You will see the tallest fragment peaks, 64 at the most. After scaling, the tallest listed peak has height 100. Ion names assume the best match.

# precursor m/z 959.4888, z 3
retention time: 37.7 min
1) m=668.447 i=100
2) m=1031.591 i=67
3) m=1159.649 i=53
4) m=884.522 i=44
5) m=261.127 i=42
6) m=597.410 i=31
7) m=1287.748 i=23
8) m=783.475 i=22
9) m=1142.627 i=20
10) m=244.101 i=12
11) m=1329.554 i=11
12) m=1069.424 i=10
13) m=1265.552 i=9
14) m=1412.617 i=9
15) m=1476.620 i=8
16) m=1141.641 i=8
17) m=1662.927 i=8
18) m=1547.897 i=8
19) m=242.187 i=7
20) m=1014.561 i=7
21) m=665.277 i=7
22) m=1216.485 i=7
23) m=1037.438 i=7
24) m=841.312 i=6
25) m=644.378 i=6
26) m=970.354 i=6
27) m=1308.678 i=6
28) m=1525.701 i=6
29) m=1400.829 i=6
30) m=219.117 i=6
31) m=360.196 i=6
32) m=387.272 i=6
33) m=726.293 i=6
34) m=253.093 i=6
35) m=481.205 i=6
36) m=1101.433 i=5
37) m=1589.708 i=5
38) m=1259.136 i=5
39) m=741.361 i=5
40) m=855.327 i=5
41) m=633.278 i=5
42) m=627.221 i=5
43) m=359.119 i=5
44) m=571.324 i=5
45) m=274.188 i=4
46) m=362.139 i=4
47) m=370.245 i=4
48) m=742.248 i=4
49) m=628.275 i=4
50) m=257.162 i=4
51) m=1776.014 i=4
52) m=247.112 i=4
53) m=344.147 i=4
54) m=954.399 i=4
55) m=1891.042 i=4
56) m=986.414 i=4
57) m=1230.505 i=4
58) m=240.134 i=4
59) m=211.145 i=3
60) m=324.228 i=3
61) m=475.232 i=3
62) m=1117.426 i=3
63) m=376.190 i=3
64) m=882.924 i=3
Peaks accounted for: 668.447 is y6; 1031.591 is y9; 1159.649 is y10; 884.522 is y8; 261.127 is b2; 597.410 is y5; 1287.748 is y11; 783.475 is y7; 1142.627 is y10-NH3; 1329.554 is b11; 1265.552 is b11-CH4SO; 1412.617 is b12-CH4SO; 1476.620 is b12; 1141.641 is y10-H2O; 1662.927 is y14; 1547.897 is y13; 242.187 is internal LK; 1014.561 is y17^2; 665.277 is b11^2; 1037.438 is b9-CH4SO; 644.378 is y11^2; 1525.701 is b13-CH4SO; 1400.829 is y12; 219.117 is internal M[+15.9949]V-CO; 360.196 is b3; 387.272 is y3; 253.093 is internal HD; 481.205 is internal HDID; 1101.433 is b9; 1589.708 is b13; 1259.136 is y21^2; 359.119 is internal DEN; 571.324 is y10-H2O^2; 274.188 is y2; 362.139 is internal M[+15.9949]VD; 370.245 is y3-NH3; 257.162 is y2-NH3; 1776.014 is y15; 247.112 is internal M[+15.9949]V; 344.147 is internal VDE; 1891.042 is y16; 986.414 is b8; 211.145 is internal PI; 324.228 is internal PIL; 376.190 is internal IDF
Shortlist:
- IM[+15.9949]VDENMHDIDFLKQFTDAPILVR (99%)
PTMs: oxidation on M2
Precursor mass error: +6.9 ppm
Bonds covered: 17 of 23
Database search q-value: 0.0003
Protein: Putative Nitrite oxidoreductase, alpha subunit (NITMOv2_4538, A0A0K2GJY5)
Residues: 366-389
Taxon: Nitrospira moscoviensis
Observed mass: 2875.445 Da
Order not shown by the fragments: I1-M2, D4-M7, P20-I21, V23-R24

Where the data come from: Source organism: Nitrospira moscoviensis. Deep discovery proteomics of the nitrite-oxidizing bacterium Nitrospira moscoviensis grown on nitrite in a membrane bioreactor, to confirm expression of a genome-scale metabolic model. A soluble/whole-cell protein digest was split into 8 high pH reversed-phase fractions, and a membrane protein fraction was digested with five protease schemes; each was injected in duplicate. Recorded for this sample: strain: M-1; genome: NZ_CP011801.1; material: cells; medium: NOB mineral salts medium with nitrite; setting: membrane bioreactor, steady state; extract: membrane protein fraction (DDM solubilised). Digestion was done with trypsin. The measurements were made on Q Exactive.